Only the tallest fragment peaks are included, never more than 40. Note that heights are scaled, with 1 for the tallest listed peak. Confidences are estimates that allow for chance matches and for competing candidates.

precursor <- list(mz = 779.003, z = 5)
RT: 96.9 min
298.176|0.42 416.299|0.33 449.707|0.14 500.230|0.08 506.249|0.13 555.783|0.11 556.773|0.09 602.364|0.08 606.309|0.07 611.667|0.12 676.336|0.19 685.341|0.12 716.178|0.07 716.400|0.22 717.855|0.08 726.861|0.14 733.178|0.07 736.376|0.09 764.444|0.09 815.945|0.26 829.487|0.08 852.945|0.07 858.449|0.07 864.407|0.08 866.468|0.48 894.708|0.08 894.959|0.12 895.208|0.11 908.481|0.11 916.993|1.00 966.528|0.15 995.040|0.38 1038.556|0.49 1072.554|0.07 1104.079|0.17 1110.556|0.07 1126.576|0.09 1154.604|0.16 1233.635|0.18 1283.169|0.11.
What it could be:
  LTTPTYGDLNHLVSATMSGVTTCLRFPGQLNADLRK - very likely
Chemical formula: C169H276N48O53S2 | Theoretical neutral mass: 3889.9819 Da | Backbone bonds with an ion: 16 of 35 | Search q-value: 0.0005 | Measured neutral mass: 3889.979 Da | Stretches of unproven order: L1-T5, Y6-L12, S14-A15, L24-Q29, A32-D33, L34-K36
Labelled peaks:
mz,ion
298.176,b3-18
416.299,y3
602.364,y5
611.667,y16^3
716.400,y6
764.444,y13^2
815.945,y14^2
829.487,y7
866.468,y15^2
908.481,y16-17^2
916.993,y16^2
966.528,y17^2
995.040,y18^2
1038.556,y19^2
1104.079,y20^2
1126.576,y31^3
1154.604,y21^2
1233.635,y23^2
1283.169,y24^2

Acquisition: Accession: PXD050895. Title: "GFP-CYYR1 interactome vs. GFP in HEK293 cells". organism=Homo sapiens. The digestion used trypsin. Mass spectrometer: Q Exactive HF-X. Fragmentation method: HCD.